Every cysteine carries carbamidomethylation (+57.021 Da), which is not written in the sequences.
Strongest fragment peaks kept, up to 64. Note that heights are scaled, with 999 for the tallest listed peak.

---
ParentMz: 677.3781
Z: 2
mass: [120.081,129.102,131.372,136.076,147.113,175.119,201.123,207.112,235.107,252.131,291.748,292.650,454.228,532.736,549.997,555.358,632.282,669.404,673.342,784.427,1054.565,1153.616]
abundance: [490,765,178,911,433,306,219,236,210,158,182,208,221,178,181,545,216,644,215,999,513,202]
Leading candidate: LSVGNVDNPGILR [99%]
Elemental formula: C58H100N18O19; Theoretical neutral mass: 1352.7412 Da; Error: +0.3 ppm; Order not shown by the fragments: L1-S2, G4-V6, P9-L12
Interpreted peaks:
175.119 → y1
555.358 → y5
669.404 → y6
784.427 → y7
1054.565 → y10
1153.616 → y11
201.123 → b2
454.228 → b5-NH3

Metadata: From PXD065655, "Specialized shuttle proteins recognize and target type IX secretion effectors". The sample was sourced from Flavobacterium johnsoniae. The sample: strain: CJ1827 (streptomycin-resistant derivative of ATCC 17061); material: cell lysate; medium: Casitone Yeast Extract (CYE); extract: anti-GFP co-immunoprecipitation after DSSO cross-linking. Proteolysis: trypsin. The measurements were made on Q Exactive Plus. Fragments with a clear isotope pattern were recalculated as singly charged ions.